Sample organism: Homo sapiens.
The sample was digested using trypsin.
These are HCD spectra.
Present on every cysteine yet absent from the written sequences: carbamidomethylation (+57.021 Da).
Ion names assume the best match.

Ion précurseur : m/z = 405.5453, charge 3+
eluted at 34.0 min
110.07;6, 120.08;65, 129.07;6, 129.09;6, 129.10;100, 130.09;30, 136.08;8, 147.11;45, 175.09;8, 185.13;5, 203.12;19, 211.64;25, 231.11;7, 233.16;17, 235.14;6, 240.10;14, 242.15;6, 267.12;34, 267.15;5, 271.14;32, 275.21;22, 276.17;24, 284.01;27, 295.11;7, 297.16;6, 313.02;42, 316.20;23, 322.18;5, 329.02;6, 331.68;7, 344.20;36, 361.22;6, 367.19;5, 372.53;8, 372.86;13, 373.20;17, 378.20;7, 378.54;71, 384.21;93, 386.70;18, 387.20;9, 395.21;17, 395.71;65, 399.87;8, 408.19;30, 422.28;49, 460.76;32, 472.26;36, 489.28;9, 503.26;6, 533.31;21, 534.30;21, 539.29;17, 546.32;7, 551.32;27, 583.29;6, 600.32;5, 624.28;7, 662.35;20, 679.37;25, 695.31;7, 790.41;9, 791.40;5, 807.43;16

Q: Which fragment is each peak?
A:
| m/z | ion |
|---|---|
| 120.08 | imm(F) |
| 129.10 | y1-H2O+ |
| 130.09 | y1-NH3+ |
| 147.11 | y1+ |
| 211.64 | y3++ |
| 231.11 | b2-CH4SO+ |
| 242.15 | int. IQ |
| 267.12 | a2+ |
| 267.15 | y4-H2O++ |
| 275.21 | y2+ |
| 276.17 | int. FK |
| 295.11 | b2+ |
| 331.68 | y5-NH3++ |
| 344.20 | b3-CH4SO+ |
| 384.21 | p-CH4SO+++ |
| 395.21 | y6-H2O++ |
| 395.71 | y6-NH3++ |
| 399.87 | p-NH3+++ |
| 408.19 | b3+ |
| 422.28 | y3+ |
| 460.76 | y7++ |
| 472.26 | b4-CH4SO+ |
| 533.31 | y4-H2O+ |
| 534.30 | y8++ |
| 551.32 | y4+ |
| 600.32 | b5-CH4SO+ |
| 662.35 | y5-NH3+ |
| 679.37 | y5+ |
| 790.41 | y6-NH3+ |
| 807.43 | y6+ |

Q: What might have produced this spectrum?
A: M[Oxidation]FIQQEFKK
Posterior probability: 0.99
Lower-ranked matches: none

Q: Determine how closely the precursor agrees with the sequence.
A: Taking 405.5461 as the calculated m/z, the error equals -2.0 ppm.